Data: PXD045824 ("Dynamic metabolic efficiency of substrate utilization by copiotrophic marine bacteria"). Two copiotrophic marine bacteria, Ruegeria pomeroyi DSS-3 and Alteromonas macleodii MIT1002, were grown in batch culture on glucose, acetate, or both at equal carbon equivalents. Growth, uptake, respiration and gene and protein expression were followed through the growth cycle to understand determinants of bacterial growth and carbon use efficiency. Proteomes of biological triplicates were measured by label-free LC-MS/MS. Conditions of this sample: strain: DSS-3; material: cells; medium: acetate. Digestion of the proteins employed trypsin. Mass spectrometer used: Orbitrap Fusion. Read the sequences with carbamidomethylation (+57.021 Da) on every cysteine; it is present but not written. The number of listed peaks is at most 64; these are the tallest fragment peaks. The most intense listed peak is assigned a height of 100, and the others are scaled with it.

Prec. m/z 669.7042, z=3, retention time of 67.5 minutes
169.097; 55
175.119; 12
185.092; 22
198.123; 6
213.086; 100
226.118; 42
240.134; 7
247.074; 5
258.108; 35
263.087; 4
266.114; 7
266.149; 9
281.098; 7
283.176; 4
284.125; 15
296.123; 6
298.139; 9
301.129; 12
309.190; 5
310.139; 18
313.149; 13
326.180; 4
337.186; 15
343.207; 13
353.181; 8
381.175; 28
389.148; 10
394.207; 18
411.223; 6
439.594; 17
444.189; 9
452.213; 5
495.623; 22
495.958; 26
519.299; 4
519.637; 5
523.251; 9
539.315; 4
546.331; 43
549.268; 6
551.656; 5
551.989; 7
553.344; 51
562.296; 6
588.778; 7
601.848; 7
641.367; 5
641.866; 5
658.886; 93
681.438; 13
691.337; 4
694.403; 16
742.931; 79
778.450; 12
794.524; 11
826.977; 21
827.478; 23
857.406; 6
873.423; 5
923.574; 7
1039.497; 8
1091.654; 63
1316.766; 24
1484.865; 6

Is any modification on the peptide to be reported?
No, nothing to report.

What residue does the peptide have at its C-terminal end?
R, arginine.

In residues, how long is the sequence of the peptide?
The peptide has 20 residues.

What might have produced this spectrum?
{"AAPDPAPAPQPAEIKPIPAR": "very high"}

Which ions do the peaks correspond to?
175.119	y1+
343.207	y3+
553.344	y5+
681.438	y6+
794.524	y7+
1091.654	y10+
546.331	y10++
1316.766	y12+
658.886	y12++
694.403	y13++
1484.865	y14+
742.931	y14++
778.450	y15++
826.977	y16++
240.134	b3+
452.213	b5+
523.251	b6+
691.337	b8+
326.180	y3-NH3+
601.848	y11-NH3++
169.097	int. AP
185.092	int. PD-CO
198.123	int. PQ-CO
213.086	int. PD
226.118	int. PQ
266.149	int. PAP
284.125	int. APD
298.139	int. PAE
310.139	int. PDP
337.186	int. PAPA
381.175	int. APDP
394.207	int. PAPQ
411.223	int. PAEI
539.315	int. PAEIK
549.268	int. PDPAPA
562.296	int. PAPAPQ
827.478	y16++ 13C

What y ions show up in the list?
y1, y3, y5, y6, y7, y10, y12, y13, y14, y15 and y16.

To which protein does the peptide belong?
GcrA cell cycle regulator (SPO0956, Q5LUU6, Ruegeria pomeroyi), residues 87 to 106.